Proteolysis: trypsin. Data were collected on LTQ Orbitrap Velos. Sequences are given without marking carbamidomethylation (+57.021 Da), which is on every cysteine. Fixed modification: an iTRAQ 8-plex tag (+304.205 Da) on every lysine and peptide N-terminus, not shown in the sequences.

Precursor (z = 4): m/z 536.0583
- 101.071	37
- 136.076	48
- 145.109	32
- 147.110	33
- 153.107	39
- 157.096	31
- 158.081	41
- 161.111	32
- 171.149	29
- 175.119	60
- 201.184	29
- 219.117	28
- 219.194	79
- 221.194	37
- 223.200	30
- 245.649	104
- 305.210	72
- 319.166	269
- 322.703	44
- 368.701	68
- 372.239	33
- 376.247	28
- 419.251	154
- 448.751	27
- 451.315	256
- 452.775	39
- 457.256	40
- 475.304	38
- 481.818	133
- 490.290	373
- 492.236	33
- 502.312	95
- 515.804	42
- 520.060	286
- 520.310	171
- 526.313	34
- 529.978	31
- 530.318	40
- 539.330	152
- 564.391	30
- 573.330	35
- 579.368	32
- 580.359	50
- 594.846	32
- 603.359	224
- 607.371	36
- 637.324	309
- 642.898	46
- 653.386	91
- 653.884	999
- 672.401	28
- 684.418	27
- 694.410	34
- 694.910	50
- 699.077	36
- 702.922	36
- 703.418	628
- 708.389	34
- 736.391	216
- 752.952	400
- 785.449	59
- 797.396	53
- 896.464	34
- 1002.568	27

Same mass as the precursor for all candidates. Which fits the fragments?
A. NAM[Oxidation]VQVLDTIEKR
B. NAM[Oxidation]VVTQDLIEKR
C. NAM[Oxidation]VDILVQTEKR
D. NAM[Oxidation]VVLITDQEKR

Choice B, NAM[Oxidation]VVTQDLIEKR.

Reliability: near certain
Interpreted peaks:
- 101.07: imm. Q
- 175.12: y1
- 305.21: intact tag
- 419.25: b1
- 481.82: y5++
- 490.29: b2
- 520.06: prec-CH4SO++++
- 520.31: prec-CH4SO++++ 13C
- 530.32: y6-H2O++
- 539.33: y6++
- 573.33: b3-CH4SO
- 594.85: y7-NH3++
- 603.36: y7++
- 637.32: b3
- 653.88: y8++
- 672.40: b4-CH4SO
- 694.41: y9-H2O++
- 694.91: y9-NH3++
- 703.42: y9++
- 736.39: b4
- 752.95: y10++